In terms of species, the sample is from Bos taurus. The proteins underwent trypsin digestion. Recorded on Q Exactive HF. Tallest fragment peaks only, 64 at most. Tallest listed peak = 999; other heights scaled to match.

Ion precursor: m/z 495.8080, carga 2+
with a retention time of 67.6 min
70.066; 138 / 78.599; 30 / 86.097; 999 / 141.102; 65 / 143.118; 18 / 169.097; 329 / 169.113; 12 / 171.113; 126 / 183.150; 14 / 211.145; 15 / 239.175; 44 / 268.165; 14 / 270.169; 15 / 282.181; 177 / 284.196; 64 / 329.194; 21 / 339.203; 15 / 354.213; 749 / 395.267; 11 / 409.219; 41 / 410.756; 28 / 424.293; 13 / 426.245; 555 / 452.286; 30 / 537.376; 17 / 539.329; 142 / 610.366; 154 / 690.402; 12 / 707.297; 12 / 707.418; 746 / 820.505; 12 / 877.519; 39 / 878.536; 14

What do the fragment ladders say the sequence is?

Precursor record: m/z 495.8080 | charge 2+ | neutral mass 989.601 Da.

y series, read from the C-terminus, beginning at water plus a proton (19.018):
y ion 329.194: +310.176 = an unresolved gap
y ion 426.245: +97.051 = P
y ion 539.329: +113.084 = L/I
y ion 610.366: +71.037 = A
y ion 707.418: +97.052 = P
y ion 820.505: +113.087 = L/I
y ion 877.519: +57.014 = G
Remainder from the last y ion to MH+: 113.09 = L/I

The b series is read from the N-terminus and starts from a proton (1.007):
b2 171.113: +170.106 = a gap that may be A + V, or G + L/I (this step gives no order)
b3 284.196: +113.083 = L/I
b5 452.286: +168.090 = a gap that may be A + P (this step gives no order)

Result: LGLPALP<310.176>, incomplete where a mass is shown. I and L are not distinguished.

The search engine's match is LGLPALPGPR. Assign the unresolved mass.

- GPR: calculated 310.175, observed 310.176
Total: 989.602 Da calculated, 989.601 Da from the precursor.

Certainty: 99%
Assignments: 70.07 P immonium; 86.10 L/I immonium; 141.10 int. PA-CO; 143.12 a2; 169.10 int. PA; 171.11 b2; 183.15 int. LP-CO; 211.15 int. LP; 268.17 int. GLP; 270.17 y5²⁺; 282.18 int. LPA; 284.20 b3; 329.19 y3; 339.20 int. GLPA; 354.21 y7²⁺; 395.27 int. LPAL; 409.22 y4-NH3; 410.76 y8²⁺; 424.29 a5; 426.25 y4; 452.29 b5; 539.33 y5; 610.37 y6; 707.42 y7; 820.51 y8; 877.52 y9